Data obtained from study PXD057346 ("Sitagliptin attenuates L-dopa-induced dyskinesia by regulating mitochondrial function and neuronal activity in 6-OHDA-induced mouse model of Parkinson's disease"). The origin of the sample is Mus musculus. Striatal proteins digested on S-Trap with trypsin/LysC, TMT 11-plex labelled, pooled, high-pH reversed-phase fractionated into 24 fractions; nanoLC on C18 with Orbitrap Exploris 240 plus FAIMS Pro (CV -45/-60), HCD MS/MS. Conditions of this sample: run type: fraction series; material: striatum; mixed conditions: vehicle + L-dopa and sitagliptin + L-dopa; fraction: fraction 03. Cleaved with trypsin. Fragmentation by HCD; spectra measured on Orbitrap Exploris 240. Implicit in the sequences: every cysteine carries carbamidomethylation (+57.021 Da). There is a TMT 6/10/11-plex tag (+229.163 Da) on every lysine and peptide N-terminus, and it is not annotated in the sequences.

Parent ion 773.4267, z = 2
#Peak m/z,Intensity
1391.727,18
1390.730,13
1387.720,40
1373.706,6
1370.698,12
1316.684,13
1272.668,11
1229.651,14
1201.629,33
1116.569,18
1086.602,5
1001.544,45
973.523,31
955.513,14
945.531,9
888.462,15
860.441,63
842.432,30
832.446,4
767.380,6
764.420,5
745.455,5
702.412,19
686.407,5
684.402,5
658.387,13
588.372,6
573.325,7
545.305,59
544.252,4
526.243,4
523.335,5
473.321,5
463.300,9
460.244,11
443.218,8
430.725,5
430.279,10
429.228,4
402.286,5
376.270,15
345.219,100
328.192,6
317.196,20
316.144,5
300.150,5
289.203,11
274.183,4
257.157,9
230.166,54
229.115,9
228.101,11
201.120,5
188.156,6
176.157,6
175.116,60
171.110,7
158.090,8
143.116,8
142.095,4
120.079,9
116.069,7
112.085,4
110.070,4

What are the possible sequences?
- SLDLDSIIDAVR (very strong)

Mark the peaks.
112.085	imm R-NH3
143.116	int AV-CO
158.090	y1-NH3
171.110	int AV
175.116	y1
201.120	int SI
229.115	int LD
230.166	intact tag
257.157	y2-NH3
274.183	y2
289.203	a1
300.150	int IDA
316.144	int LDS
317.196	b1
328.192	y3-NH3
345.219	y3
402.286	a2
429.228	int LDSI
430.279	b2
443.218	y4-NH3
460.244	y4
545.305	b3
573.325	y5
658.387	b4
686.407	y6
764.420	p-H2O²⁺
832.446	a6
842.432	b6-H2O
860.441	b6
888.462	y8
945.531	a7
955.513	b7-H2O
973.523	b7
1001.544	y9
1086.602	b8
1116.569	y10
1201.629	b9
1229.651	y11
1272.668	b10

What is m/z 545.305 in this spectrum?
The annotation at m/z 545.305 is b3, which stands for the first 3 residues (SLD), charge 1+.

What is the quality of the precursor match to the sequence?
From the calculated m/z, 773.4379, an error of -14.5 ppm follows.

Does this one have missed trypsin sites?
No.